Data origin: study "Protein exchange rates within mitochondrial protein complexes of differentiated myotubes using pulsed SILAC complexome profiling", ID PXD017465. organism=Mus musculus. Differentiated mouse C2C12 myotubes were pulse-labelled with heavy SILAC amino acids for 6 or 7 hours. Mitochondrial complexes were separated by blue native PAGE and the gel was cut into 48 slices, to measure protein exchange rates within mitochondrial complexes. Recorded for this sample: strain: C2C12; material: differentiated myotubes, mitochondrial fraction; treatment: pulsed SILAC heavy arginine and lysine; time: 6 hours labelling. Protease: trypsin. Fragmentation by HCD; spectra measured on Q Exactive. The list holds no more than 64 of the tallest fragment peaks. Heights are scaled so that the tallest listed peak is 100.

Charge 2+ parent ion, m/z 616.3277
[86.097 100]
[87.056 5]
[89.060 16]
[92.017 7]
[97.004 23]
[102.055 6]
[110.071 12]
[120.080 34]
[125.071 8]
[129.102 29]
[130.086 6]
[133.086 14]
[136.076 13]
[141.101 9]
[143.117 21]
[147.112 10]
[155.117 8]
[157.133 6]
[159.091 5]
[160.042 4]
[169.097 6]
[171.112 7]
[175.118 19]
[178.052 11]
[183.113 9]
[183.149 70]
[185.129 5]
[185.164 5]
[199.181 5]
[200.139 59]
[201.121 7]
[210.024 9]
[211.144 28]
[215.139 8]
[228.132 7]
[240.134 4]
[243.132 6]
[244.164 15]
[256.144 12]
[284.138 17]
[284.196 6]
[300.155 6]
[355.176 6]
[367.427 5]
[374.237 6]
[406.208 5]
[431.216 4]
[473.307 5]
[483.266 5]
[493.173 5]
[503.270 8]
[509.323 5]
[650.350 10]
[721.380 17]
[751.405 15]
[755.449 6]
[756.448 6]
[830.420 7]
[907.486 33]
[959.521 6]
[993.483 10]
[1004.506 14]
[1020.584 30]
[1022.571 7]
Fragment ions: y1 +K 147.11, y3 +NI 374.24, y4 +E 503.27, y5 +F 650.35, y6 +A 721.38, y8 +PW 1004.51, b2 +NI 228.13, y1-18 129.10, y1-17 130.09, a1 87.06, a2 200.14, int(PWA) 355.18, Imm-L/I 86.10, Imm-E 102.06, Imm-F 120.08, Imm-W 159.09
Proposed sequence: NIPWAFENIK
Probability: 0.95
Mass error: +0.9 ppm
Explained intensity: 37%
Bonds covered: 6 of 9
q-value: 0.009
Source protein: Protein mono-ADP-ribosyltransferase PARP4 (Parp4, E9PYK3)
Location: 1907-1916
Observed mass: 1230.641 Da
Order not shown by the fragments: N1-I2, P3-W4, N8-I9